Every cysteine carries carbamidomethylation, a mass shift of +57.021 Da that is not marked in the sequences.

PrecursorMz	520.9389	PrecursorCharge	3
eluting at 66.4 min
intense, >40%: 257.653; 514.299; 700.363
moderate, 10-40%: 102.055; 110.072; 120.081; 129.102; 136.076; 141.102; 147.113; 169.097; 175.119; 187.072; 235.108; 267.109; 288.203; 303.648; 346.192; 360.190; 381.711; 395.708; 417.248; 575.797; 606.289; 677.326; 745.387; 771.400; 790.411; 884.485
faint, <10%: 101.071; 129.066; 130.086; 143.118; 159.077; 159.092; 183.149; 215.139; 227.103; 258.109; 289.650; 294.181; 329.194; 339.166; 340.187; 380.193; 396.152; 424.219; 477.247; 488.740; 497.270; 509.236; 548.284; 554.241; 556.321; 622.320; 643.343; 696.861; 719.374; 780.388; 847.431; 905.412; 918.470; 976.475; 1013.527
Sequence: APLEHELAGEPQ[+0.9840]LR
ID confidence: near certain, 99%
Modified residues: deamidation on Q12
Calculated monoisotopic mass: 1559.7944 Da
Share of listed intensity explained: 73%
Cleavages seen: 12 of 13
Species: Homo sapiens
Annotation: internal-AG-CO 101.07 | imm(E) 102.06 | imm(H) 110.07 | internal-AG 129.07 | a2 141.10 | internal-GE-CO 159.08 | b2 169.10 | y1 175.12 | internal-GE 187.07 | internal-EP 227.10 | y4(2+) 257.65 | internal-AGE 258.11 | internal-EH 267.11 | y2 288.20 | b6(2+) 339.17 | internal-PLE 340.19 | internal-LEH 380.19 | b7(2+) 395.71 | internal-EHE 396.15 | y3 417.25 | internal-PLEH 477.25 | y4-NH3 497.27 | internal-LEHE 509.24 | y4 514.30 | b5 548.28 | y10(2+) 575.80 | internal-PLEHE 606.29 | y5 643.34 | b6 677.33 | y12(2+) 696.86 | y6 700.36 | internal-PLEHEL 719.37 | y13(2+) 745.39 | y7 771.40 | b7 790.41 | y8 884.49 | b9 918.47 | y9 1013.53

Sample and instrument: The sample under study is from Homo sapiens. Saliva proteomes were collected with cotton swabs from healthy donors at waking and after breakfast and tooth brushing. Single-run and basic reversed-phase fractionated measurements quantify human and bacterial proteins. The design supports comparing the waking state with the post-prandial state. The sample: material: saliva; clinical group: healthy; fraction: 1. Protease for the digest: trypsin. MS/MS fragmentation: HCD.